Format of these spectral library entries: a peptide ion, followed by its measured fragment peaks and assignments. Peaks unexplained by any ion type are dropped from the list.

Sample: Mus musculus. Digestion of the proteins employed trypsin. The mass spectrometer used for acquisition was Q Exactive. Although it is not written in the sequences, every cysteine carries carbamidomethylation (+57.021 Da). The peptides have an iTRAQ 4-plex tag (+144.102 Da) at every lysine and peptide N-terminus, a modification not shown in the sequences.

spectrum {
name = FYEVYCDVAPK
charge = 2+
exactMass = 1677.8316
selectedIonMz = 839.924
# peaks
1224.599=21 = y9+
1121.474=71 = b7+
996.495=37 = y7+
846.415=44 = b5+
833.430=22 = y6+
683.352=222 = b4+
655.360=27 = a4+
584.284=435 = b3+
558.373=47 = y4+
556.288=88 = a3+
538.195=19 = VYCD internal
459.305=166 = y3+
455.242=82 = b2+
441.295=24 = y3-H2O+
439.127=93 = YCD internal
427.245=23 = a2+
392.180=28 = YEV internal
388.268=999 = y2+
375.132=43 = CDV internal
370.257=27 = y2-H2O+
324.101=13 = YC internal
293.112=53 = YE internal
292.178=183 = b1+
291.215=336 = y1+
276.064=49 = CD internal
264.182=57 = a1+
263.139=19 = VY internal
145.108=257 = whole tag
136.076=122 = imm. Y
133.043=24 = imm. C(cam)
120.080=52 = imm. F
}
How sure: firm

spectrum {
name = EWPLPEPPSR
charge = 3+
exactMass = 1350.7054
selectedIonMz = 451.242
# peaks
682.349=208 = y6+
670.366=96 = b4+
557.280=91 = b3+
460.231=482 = b2+
456.256=820 = y4+
439.230=102 = y4-NH3+
438.247=83 = y4-H2O+
359.204=246 = y3+
274.152=200 = b1+
246.157=103 = a1+
228.632=84 = y4++
175.119=999 = y1+
159.091=98 = imm. W
158.092=240 = y1-NH3+
145.108=586 = whole tag
112.087=95 = imm. R-NH3
102.055=104 = imm. E
}
How sure: firm